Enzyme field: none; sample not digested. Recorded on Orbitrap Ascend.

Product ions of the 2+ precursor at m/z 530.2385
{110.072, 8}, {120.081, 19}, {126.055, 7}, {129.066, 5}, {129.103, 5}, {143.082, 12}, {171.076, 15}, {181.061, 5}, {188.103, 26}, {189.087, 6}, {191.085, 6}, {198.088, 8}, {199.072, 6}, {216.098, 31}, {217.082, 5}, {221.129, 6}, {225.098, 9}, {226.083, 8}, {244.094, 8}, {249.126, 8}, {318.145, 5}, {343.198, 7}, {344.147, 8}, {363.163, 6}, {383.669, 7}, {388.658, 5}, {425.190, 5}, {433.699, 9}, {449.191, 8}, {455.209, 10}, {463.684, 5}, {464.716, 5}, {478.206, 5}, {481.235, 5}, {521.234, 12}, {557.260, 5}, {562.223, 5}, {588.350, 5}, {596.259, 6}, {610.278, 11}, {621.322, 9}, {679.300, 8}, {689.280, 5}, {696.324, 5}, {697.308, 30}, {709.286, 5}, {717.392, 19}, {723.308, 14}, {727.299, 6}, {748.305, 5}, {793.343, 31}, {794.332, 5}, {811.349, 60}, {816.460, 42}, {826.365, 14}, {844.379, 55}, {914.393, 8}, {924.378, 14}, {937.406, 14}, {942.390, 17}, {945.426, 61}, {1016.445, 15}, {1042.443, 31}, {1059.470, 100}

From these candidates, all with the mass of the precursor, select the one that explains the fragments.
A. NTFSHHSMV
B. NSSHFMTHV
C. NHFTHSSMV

Choice A (NTFSHHSMV).

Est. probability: 0.99
Peaks accounted for: y2 at 249.126 | y5 at 610.278 | y6 at 697.308 | y7 at 844.379 | y8 at 945.426 | b2 at 216.098 | b3 at 363.163 | b7 at 811.349 | b8 at 942.390 | y3-18 at 318.145 | y4-18 at 455.209 | y6-18 at 679.300 | y7-18 at 826.365 | b2-18 at 198.088 | b2-17 at 199.072 | b7-18 at 793.343 | b8-18 at 924.378 | a2 at 188.103 | a8 at 914.393 | precursor-18^2 at 521.234 | precursor at 1059.470 | internal SH at 225.098 | internal SHHS at 449.191 | immonium H at 110.072 | immonium F at 120.081